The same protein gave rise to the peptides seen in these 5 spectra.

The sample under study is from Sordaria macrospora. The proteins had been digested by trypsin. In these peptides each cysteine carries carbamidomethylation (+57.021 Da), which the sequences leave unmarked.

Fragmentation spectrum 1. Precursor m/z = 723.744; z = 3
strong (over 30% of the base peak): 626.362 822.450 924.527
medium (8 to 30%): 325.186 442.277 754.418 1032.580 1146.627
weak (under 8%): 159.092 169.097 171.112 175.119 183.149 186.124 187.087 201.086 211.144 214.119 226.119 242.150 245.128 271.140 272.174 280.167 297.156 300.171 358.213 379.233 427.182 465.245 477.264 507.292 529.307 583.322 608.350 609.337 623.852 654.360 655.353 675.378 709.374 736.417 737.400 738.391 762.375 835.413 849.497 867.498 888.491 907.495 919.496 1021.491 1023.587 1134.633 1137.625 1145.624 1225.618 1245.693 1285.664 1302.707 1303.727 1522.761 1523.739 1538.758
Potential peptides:
  FPLPQAPAPLNVGLQPSPAVR	99%
Peak labels:
mz,ion
169.097,internal AP
171.112,internal GL
175.119,y1
183.149,internal PL-CO
186.124,internal NV-CO
211.144,internal PL
214.119,internal NV
226.119,internal PQ
242.150,internal LQ
245.128,b2
271.140,internal NVG
297.156,internal PQA
325.186,internal PLN
358.213,b3
379.233,internal PAPL
442.277,y4
465.245,internal PQAPA
507.292,internal PLPQA
529.307,y5
583.322,b5
608.350,y6-H2O
609.337,y6-NH3
626.362,y6
654.360,b6
736.417,y7-H2O
737.400,y7-NH3
754.418,y7
822.450,b8
849.497,y8-H2O
867.498,y8
907.495,y9-NH3
919.496,b9
924.527,y9
1023.587,y10
1032.580,b10
1137.625,y11
1146.627,b11
1245.693,b12
1302.707,b13

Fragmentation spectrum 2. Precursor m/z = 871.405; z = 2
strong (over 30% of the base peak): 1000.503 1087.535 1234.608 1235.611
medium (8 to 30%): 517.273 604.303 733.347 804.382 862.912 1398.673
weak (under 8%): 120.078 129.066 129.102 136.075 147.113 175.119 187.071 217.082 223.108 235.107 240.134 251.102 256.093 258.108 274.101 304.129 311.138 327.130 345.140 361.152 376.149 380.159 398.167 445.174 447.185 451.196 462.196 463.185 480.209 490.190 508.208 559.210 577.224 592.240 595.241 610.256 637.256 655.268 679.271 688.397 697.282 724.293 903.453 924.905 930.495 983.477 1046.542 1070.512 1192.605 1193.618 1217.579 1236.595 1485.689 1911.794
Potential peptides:
  AGESYFSPVAESPASSR	99%
Peak labels:
mz,ion
120.078,imm F
129.066,b2
136.075,imm Y
175.119,y1
187.071,internal GE
217.082,internal ES
223.108,internal SY-CO
235.107,internal FS
251.102,internal SY
256.093,internal GES-H2O
258.108,b3
274.101,internal GES
311.138,internal YF
327.130,b4-H2O
345.140,b4
380.159,internal SYF-H2O
398.167,internal SYF
480.209,a5
490.190,b5-H2O
508.208,b5
517.273,y5
604.303,y6
637.256,b6-H2O
655.268,b6
724.293,b7-H2O
733.347,y7
804.382,y8
903.453,y9
983.477,y10-NH3
1000.503,y10
1070.512,y11-NH3
1087.535,y11
1217.579,y12-NH3
1234.608,y12
1235.611,y12+i

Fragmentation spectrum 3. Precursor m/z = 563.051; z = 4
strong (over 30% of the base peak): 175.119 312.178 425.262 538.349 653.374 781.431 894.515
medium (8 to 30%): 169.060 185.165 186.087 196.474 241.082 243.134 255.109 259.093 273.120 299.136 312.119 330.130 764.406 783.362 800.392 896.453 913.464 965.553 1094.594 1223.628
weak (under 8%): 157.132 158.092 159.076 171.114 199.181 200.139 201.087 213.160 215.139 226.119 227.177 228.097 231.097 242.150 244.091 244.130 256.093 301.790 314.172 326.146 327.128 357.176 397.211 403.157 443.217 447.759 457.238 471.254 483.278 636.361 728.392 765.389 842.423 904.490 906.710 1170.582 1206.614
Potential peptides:
  ANSAVDKNILEEALQDLIHR	99%
Peak labels:
mz,ion
158.092,a2
159.076,internal SA
169.060,b2-NH3
171.114,internal AV
175.119,y1
186.087,b2
199.181,internal IL-CO
201.087,internal EA
215.139,internal LE-CO
227.177,internal IL
231.097,internal EE-CO
241.082,internal EE-H2O
242.150,internal LQ
243.134,internal LE
244.091,internal QD
244.130,internal DK
255.109,b3-H2O
256.093,b3-NH3
259.093,internal EE
273.120,b3
312.119,internal EEA-H2O
312.178,y2
314.172,internal EAL
326.146,b4-H2O
327.128,b4-NH3
330.130,internal EEA
357.176,internal LQD
425.262,y3
443.217,internal LEEA
447.759,y7^2
457.238,b9^2
471.254,internal DKNI
483.278,y8^2
538.349,y4
653.374,y5
764.406,y6-NH3
781.431,y6
783.362,b8-NH3
800.392,b8
894.515,y7
896.453,b9-NH3
913.464,b9
965.553,y8
1094.594,y9
1206.614,y10-NH3
1223.628,y10

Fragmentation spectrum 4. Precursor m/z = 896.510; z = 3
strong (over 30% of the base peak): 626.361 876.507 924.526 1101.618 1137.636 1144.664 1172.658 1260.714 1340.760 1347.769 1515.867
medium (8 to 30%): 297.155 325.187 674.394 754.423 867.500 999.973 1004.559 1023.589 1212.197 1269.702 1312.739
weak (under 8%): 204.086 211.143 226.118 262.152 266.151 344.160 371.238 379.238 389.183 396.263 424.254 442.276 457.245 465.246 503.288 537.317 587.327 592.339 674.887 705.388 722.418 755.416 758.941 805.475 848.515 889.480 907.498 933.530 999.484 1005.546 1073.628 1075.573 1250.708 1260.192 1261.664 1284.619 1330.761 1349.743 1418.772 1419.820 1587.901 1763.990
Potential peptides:
  APPPRFPLPQAPAPLNVGLQPSPAVR	99%
Peak labels:
mz,ion
211.143,internal PL
226.118,internal PQ
266.151,b3
297.155,internal PQA
325.187,internal PLN
424.254,internal PLNV
442.276,y4
465.246,internal PQAPA
503.288,y10-H2O^2
626.361,y6
674.394,y13^2
754.423,y7
848.515,a8
867.500,y8
876.507,b8
907.498,y9-NH3
924.526,y9
1023.589,y10
1073.628,a10
1101.618,b10
1137.636,y11
1144.664,a11
1172.658,b11
1250.708,y12
1260.192,y24^2
1269.702,b12
1330.761,y13-NH3
1340.760,b13
1347.769,y13
1515.867,y15
1763.990,b17

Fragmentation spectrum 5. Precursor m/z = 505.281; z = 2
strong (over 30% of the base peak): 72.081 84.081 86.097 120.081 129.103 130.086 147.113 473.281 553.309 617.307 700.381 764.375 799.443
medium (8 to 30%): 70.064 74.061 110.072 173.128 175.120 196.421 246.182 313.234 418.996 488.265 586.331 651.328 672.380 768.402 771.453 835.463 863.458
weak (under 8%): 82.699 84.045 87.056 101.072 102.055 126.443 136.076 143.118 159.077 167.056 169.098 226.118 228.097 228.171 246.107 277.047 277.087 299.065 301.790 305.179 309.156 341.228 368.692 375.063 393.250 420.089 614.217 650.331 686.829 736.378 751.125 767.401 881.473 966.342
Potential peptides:
  RAIM(ox)EFVK	99%
Peak labels:
mz,ion
72.081,imm V
84.045,imm E-H2O
84.081,imm K-NH3
86.097,imm L/I
102.055,imm E
120.081,imm F
129.103,y1-H2O
130.086,y1-NH3
147.113,y1
228.171,y2-H2O
246.182,y2
277.087,internal M(ox)E
309.156,b5^2
313.234,a3
341.228,b3
393.250,y3
473.281,parent-CH4SO^2
488.265,b4
553.309,b5-CH4SO
617.307,b5
700.381,b6-CH4SO
736.378,a6
764.375,b6
799.443,b7-CH4SO

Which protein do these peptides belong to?
CDC24 protein (SMACR_07448, A0A8S8ZQF7).

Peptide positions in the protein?
RAIMEFVK (163-170), ANSAVDKNILEEALQDLIHR (408-427), APPPRFPLPQAPAPLNVGLQPSPAVR (645-670), FPLPQAPAPLNVGLQPSPAVR (650-670), AGESYFSPVAESPASSR (671-687).

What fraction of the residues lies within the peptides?
They cover 7% of the protein, 71 of its 1007 residues.